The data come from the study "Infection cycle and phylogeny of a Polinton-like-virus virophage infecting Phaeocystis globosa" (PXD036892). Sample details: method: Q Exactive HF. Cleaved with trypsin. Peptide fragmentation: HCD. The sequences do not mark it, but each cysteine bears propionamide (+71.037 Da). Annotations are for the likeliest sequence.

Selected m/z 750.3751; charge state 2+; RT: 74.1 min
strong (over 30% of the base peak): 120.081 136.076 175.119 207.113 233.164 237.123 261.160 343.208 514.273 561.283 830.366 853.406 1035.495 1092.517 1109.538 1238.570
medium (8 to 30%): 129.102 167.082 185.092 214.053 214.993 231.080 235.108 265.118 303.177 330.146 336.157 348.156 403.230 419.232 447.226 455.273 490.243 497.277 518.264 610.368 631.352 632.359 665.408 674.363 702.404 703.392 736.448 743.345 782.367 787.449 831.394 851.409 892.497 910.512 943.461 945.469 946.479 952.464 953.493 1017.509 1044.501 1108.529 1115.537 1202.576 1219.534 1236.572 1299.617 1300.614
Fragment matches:
y1 +R: 175.12
y6: 782.37
y7 +A: 853.41
y8 +V: 952.46
y9 +Y: 1115.54
y10 +S: 1202.58
y11 +P: 1299.62
internal PSY-H2O: 330.15
internal PSY: 348.16
internal VAFT: 419.23
internal PSYV: 447.23
internal PSYVA: 518.26
immonium F: 120.08
immonium Y: 136.08
y11 isotope: 1300.61
Sequence: VTPSYVAFTETER
Match confidence: high, 99%
Other contenders: none found
Modified residues: none
Chemical formula: C67H102N16O23
Precursor mass error: +3.5 ppm
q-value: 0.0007
From protein: Heat shock protein 70 (PANT1444_LOCUS8549, A0A7S0EH56)
Order not fixed by the main ion series: V1-T2, F8-E12